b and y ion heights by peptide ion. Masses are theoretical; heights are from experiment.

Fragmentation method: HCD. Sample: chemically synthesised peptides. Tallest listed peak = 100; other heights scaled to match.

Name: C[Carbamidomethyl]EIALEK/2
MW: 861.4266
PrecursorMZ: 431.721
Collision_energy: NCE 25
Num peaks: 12
147.1128 26 y1+
276.1554 22 y2+
287.1840 4 y5++
290.0805 62 b2+
389.2395 23 y3+
403.1646 19 b3+
460.2766 68 y4+
474.2017 14 b4+
573.3607 100 y5+
587.2858 4 b5+
702.4033 22 y6+
716.3284 2 b6+

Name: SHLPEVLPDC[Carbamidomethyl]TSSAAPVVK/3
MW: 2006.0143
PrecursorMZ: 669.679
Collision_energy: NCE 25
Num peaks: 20
147.1128 11 y1+
173.1284 9 y3++
225.0982 9 b2+
246.1812 6 y2+
338.1823 30 b3+
437.2451 7 b8++
442.3024 15 y4+
564.2776 8 b5+
574.7739 9 b10++
584.3766 14 y6+
616.3030 100 y12++
663.3461 46 b6+
671.4086 28 y7+
672.8450 11 y13++
758.4407 31 y8+
776.4301 77 b7+
835.4269 12 y16++
859.4883 17 y9+
988.5098 8 b9+
1231.5988 9 y12+

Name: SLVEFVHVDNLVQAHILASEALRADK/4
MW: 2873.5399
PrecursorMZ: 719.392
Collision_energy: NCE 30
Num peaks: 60
147.1128 8 y1+
201.1234 88 b2+
300.1918 14 b3+
301.6847 1 y5++
333.1768 1 y3+
337.2032 3 y6++
429.2344 5 b4+
441.9175 2 y12+++
445.2405 1 y8++
456.2529 1 b8++
465.5965 1 y13+++
489.2780 4 y4+
508.2827 3 y14+++
537.3011 2 y10++
541.3055 1 y15+++
570.7878 3 b10++
576.3028 4 b5+
593.8431 3 y11++
602.3621 5 y5+
627.3299 5 b11++
655.3568 3 y18+++
662.3726 18 y12++
673.3992 8 y6+
675.3712 1 b6+
676.8641 3 b12++
688.3796 4 y19+++
697.8912 20 y13++
734.0659 37 y20+++
734.7233 31 b20+++
761.9205 19 y14++
767.0887 12 y21+++
776.4119 1 b14++
802.4418 10 y7+
811.4547 18 y15++
816.1116 19 y22+++
844.9414 3 b15++
848.1307 3 b23+++
859.1257 50 y23+++
867.9967 3 y16++
889.4738 16 y8+
892.1486 100 y24+++
901.4834 2 b16++
910.1521 2 b25+++
911.4985 3 b8+
925.0181 9 y17++
958.0255 3 b17++
960.5109 20 y9+
982.5316 23 y18++
1026.5255 3 b9+
1032.0658 19 y19++
1037.0601 2 b19++
1073.5950 31 y10+
1100.5953 16 y20++
1101.5813 12 b20++
1140.5684 6 b10+
1186.6790 11 y11+
1253.6525 6 b11+
1323.7379 4 y12+
1352.7208 4 b12+
1394.7750 1 y13+